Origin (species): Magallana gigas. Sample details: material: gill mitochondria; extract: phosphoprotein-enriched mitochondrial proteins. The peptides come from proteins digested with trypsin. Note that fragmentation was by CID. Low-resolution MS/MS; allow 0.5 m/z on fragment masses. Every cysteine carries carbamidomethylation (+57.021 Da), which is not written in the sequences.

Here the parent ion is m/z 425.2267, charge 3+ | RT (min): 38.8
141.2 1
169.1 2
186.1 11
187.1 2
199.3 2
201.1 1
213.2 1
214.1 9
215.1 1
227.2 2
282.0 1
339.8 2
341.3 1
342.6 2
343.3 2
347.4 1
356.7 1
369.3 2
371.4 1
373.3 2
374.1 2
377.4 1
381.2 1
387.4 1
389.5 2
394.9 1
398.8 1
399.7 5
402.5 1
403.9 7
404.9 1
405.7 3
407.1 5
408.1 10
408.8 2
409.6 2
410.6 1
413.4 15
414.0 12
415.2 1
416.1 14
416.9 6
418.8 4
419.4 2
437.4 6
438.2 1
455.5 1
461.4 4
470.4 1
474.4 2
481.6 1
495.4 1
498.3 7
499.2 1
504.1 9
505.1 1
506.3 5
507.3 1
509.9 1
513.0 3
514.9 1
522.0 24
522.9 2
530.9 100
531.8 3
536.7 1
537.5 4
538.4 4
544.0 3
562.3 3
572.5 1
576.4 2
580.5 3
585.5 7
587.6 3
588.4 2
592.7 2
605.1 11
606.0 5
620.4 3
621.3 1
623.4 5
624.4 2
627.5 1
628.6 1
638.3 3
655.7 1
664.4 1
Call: NVIHTFTNTAR [near certain]
Chemical formula: C55H88N18O17
Explained intensity: 39%
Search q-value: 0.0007
Neutral mass: 1272.658 Da
Stretches of unproven order: I3-H4, T5-F6, N8-R11
Explained peaks:
530.9  y9++
522.0  y9-H2O++
186.1  a2
214.1  b2
461.4  y4
405.7  y7++
562.3  y5
580.5  y10++